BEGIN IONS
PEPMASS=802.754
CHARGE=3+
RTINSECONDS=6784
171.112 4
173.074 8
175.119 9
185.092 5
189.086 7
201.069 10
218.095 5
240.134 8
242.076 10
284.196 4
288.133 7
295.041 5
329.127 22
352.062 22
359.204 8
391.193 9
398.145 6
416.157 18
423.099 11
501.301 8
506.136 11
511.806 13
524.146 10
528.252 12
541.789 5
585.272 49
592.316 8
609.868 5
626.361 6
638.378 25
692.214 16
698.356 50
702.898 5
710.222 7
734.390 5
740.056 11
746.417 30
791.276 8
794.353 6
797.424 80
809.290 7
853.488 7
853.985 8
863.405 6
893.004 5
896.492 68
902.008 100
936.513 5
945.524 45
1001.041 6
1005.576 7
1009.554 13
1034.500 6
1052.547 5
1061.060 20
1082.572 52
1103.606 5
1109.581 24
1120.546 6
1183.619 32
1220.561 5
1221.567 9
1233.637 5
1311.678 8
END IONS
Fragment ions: 175.119 y1 +R, 359.204 y3 +PS, 511.806 y9++, 609.868 y11++ +PV, 638.378 y12++ +G, 702.898 y13++ +E, 746.417 y14++ +S, 853.488 y16++ +TI, 902.008 y17++ +P, 945.524 y18++ +S, 1009.554 y19++ +Q, 1061.060 y20++ +C, 1109.581 y21++ +P, 740.056 y21+++, 189.086 b2 +TS, 1005.576 y9-NH3, 893.004 y17-H2O++, 936.513 y18-H2O++, 1001.041 y19-NH3++, 1052.547 y20-NH3++, 329.127 internal PCQ, 416.157 internal SPCQ, 853.985 y16++ iso1
Sequences that fit: {"TSPCQSPTISEGPVPSLPIRPSR": 0.99}
Modified residues: none; Theoretical neutral mass: 2405.2373 Da; Intensity explained: 40%; Backbone bonds with an ion: 13 of 22; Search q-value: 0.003; Measured neutral mass: 2405.240 Da; Order not fixed by the main ion series: T1-S2, T8-I9, P13-V14, P15-R20, P21-S22

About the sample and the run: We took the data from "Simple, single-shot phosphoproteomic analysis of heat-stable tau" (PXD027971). Organisms in this study: Macaca mulatta and Rattus norvegicus. The sample: material: dorsolateral prefrontal cortex; time: 19.5 years of age; age group: aged, low tau phosphorylation; extract: heat-stable fraction, total lysate (unenriched). The peptides result from digestion with trypsin. The instrument in this experiment was Q Exactive.